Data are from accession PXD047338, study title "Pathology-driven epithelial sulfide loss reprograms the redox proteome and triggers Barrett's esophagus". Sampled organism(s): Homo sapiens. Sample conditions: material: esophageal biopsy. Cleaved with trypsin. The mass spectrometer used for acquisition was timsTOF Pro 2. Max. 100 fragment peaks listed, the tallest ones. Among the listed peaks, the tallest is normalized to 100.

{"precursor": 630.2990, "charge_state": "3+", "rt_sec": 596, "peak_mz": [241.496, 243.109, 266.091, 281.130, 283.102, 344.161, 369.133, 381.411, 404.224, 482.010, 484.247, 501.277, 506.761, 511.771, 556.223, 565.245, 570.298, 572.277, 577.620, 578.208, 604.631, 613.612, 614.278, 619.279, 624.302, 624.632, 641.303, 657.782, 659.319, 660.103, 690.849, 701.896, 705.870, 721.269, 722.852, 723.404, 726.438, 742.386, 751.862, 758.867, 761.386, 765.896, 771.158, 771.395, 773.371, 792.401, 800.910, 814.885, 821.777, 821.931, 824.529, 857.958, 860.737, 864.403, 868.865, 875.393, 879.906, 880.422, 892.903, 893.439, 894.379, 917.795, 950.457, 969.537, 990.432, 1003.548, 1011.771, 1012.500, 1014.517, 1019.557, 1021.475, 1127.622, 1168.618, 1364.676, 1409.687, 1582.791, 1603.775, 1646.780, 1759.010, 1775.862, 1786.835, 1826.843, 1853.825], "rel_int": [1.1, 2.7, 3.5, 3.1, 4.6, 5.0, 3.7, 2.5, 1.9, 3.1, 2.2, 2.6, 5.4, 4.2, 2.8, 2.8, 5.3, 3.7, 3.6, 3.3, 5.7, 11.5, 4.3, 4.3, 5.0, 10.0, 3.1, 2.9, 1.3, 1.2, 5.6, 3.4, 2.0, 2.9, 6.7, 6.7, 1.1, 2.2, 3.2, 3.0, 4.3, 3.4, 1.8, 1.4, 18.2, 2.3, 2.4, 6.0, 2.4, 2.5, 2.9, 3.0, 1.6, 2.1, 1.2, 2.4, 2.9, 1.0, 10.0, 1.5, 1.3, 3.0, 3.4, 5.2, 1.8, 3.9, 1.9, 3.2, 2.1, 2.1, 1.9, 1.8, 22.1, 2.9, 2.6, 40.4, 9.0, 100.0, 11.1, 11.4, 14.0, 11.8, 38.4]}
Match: NQTTEM[Oxidation]RPERQ[Deamidated]PQTR
Confidence: 95%
Mods: oxidation on M6 and deamidation on Q11; Explained intensity: 46%; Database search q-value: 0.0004; Source protein: Cornulin (CRNN, Q9UBG3); Species: Homo sapiens; Measured neutral mass: 1887.875 Da; Order not shown by the fragments: N1-Q2, E5-M6, P8-Q11, Q13-R15
Identified fragments: 1646.78 = y13, 1582.79 = y13-CH4SO, 1168.62 = y9, 773.37 = y12++, 624.63 = p-NH3+++, 722.85 = y11++, 814.89 = y13-H2O++, 690.85 = y11-CH4SO++, 506.76 = y8++, 624.30 = p-H2O+++, 344.16 = b3, 1012.50 = y8, 721.27 = b6, 243.11 = b2, 501.28 = y4, 484.25 = y4-NH3, 404.22 = y3